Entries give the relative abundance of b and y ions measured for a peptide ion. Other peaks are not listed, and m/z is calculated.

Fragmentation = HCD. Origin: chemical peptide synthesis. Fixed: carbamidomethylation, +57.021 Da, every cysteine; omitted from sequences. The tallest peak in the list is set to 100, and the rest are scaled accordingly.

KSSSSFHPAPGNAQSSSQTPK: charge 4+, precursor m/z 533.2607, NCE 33
147.1128 5 y_1
216.1343 9 b_2
244.1656 29 y_2
280.6556 1 y_5^2+
324.1716 2 y_6^2+
345.2133 11 y_3
361.8455 1 b_11^3+
367.6876 3 y_7^2+
381.1825 6 b_7^2+
399.8597 3 b_12^3+
423.5388 9 b_13^3+
429.7089 2 b_8^2+
431.7169 1 y_8^2+
465.2274 42 b_9^2+
466.2250 5 b_14^3+
473.2718 6 y_4
495.2357 1 b_15^3+
513.7538 2 b_10^2+
524.2463 3 b_16^3+
542.2645 39 b_11^2+
560.3038 23 y_5
599.2860 100 b_12^2+
601.2940 2 y_12^2+
624.2988 5 b_6
634.8046 46 b_13^2+
647.3359 32 y_6
685.3389 3 y_14^2+
698.8339 5 b_14^2+
734.3679 74 y_7
761.3577 17 b_7
827.4026 4 y_16^2+
862.4265 6 y_8
929.4476 16 b_9

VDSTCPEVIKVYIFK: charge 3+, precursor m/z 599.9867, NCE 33
147.1128 25 y_1
215.1026 69 b_2
294.1812 48 y_2
302.1347 5 b_3
399.2496 1 y_6^2+
407.2653 12 y_3
455.7917 1 y_7^2+
505.3259 6 y_8^2+
563.2130 1 b_5
569.8472 5 y_9^2+
570.3286 21 y_4
618.3735 100 y_10^2+
669.3970 19 y_5
698.3889 66 y_11^2+
748.9127 12 y_12^2+
789.3083 3 b_7
792.4287 36 y_13^2+
797.4920 25 y_6
849.9422 32 y_14^2+
910.5760 29 y_7
1009.6445 17 y_8
1129.5558 3 b_10
1138.6870 9 y_9
1235.7399 82 y_10
1395.7705 6 y_11

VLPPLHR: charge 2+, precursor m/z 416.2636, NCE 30
175.1190 14 y_1
213.1598 9 b_2
261.6610 22 y_4^2+
310.1874 100 y_5^2+
312.1779 2 y_2
425.2619 5 y_3
522.3147 42 y_4
619.3674 61 y_5

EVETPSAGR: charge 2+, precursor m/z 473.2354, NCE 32
175.1190 3 y_1
229.1183 11 b_2
232.1404 4 y_2
244.1348 24 y_5^2+
294.6586 4 y_6^2+
303.1775 4 y_3
358.1609 3 b_3
390.2096 12 y_4
459.2086 1 b_4
487.2623 100 y_5
588.3100 25 y_6
717.3526 41 y_7
816.4210 1 y_8

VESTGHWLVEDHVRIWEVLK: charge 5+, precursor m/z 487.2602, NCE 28
147.1128 66 y_1
229.1183 60 b_2
260.1969 27 y_2
359.2653 9 y_3
393.9048 21 y_9^3+
394.2393 16 y_6^2+
432.2471 22 y_10^3+
472.2898 6 y_7^2+
508.2841 24 y_12^3+
521.8240 21 y_8^2+
590.3535 64 y_9^2+
608.0052 6 y_14^3+
647.8669 47 y_10^2+
653.6915 20 y_15^3+
672.6987 42 y_16^3+
674.3872 24 y_5
706.3812 26 y_17^3+
712.3882 100 y_11^2+
735.3919 18 y_18^3+
761.9225 79 y_12^2+
818.4645 34 y_13^2+
911.5042 38 y_14^2+
972.9894 8 b_16^2+

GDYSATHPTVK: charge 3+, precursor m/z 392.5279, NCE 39
147.1128 42 y_1
173.0557 15 b_2
222.6445 4 y_4^2+
246.1812 31 y_2
291.1739 13 y_5^2+
341.6978 10 y_6^2+
347.2289 17 y_3
377.2163 4 y_7^2+
420.7323 5 y_8^2+
444.2816 100 y_4
515.2354 3 b_10^2+
581.3406 9 y_5
682.3882 9 y_6
753.4254 7 y_7
840.4574 7 y_8

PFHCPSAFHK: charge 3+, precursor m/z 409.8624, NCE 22
147.1128 37 y_1
191.5973 2 b_3^2+
245.1284 3 b_2
271.6126 56 b_4^2+
284.1717 15 y_2
320.1390 3 b_5^2+
343.6847 73 y_6^2+
363.6550 33 b_6^2+
382.1874 52 b_3
423.7000 50 y_7^2+
431.2401 21 y_3
492.2294 58 y_8^2+
502.2773 44 y_4
541.2372 27 b_9^2+
542.2180 46 b_4
565.7637 100 y_9^2+
589.3093 29 y_5
686.3621 83 y_6
726.3028 3 b_6
846.3927 21 y_7
944.4083 24 b_8

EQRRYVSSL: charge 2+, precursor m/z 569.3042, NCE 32
132.1019 12 y_1
219.1339 25 y_2
285.6590 8 b_4^2+
306.1660 9 y_3
367.1906 4 b_5^2+
414.2096 2 b_3
416.7249 4 b_6^2+
440.7536 4 y_7^2+
460.2408 8 b_7^2+
503.7569 37 b_8^2+
504.7829 100 y_8^2+
570.3107 4 b_4
724.3988 6 y_6

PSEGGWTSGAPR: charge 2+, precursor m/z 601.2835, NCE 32
175.1190 33 y_1
185.0921 56 b_2
272.1717 22 y_2
314.1347 21 b_3
371.1561 9 b_4
400.2303 21 y_4
487.2623 30 y_5
588.3100 90 y_6
614.2569 13 b_6
774.3893 30 y_7
831.4108 37 y_8
888.4323 100 y_9
1017.4749 75 y_10
1104.5068 96 y_11

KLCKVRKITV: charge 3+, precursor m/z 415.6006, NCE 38
118.0863 76 y_1
219.1339 81 y_2
242.1863 13 b_2
393.2444 50 b_6^2+
402.2169 9 b_3
422.2924 14 y_7^2+
457.2918 18 b_7^2+
502.3077 34 y_8^2+
558.8497 9 y_9^2+
616.4141 37 y_5
715.4825 55 y_6
785.4814 100 b_6
843.5775 69 y_7
1003.6081 38 y_8

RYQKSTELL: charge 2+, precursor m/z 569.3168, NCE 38
132.1019 18 y_1
245.1860 26 y_2
288.6663 2 b_4^2+
320.1717 18 b_2
332.1823 7 b_5^2+
345.7053 1 y_6^2+
382.7061 9 b_6^2+
447.2274 20 b_7^2+
448.2303 100 b_3
503.7694 9 b_8^2+
576.3253 53 b_4
663.3573 17 b_5
690.4033 3 y_6
764.4050 13 b_6
818.4618 1 y_7
893.4476 69 b_7
1006.5316 7 b_8

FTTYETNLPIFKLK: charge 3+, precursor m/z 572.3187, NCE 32
147.1128 5 y_1
249.1234 15 b_2
260.1969 8 y_2
350.1711 1 b_3
373.2522 25 y_6^2+
388.2918 8 y_3
429.7942 3 y_7^2+
513.2344 1 b_4
535.3602 20 y_4
537.3395 4 y_9^2+
601.8608 8 y_10^2+
642.2770 3 b_5
648.4443 10 y_5
683.3925 10 y_11^2+
733.9163 18 y_12^2+
743.3246 2 b_6
745.4971 100 y_6
784.4401 9 y_13^2+
857.3676 5 b_7
858.5811 8 y_7
970.4517 1 b_8
972.6241 10 y_8
1073.6718 15 y_9
1202.7144 13 y_10
1365.7777 2 y_11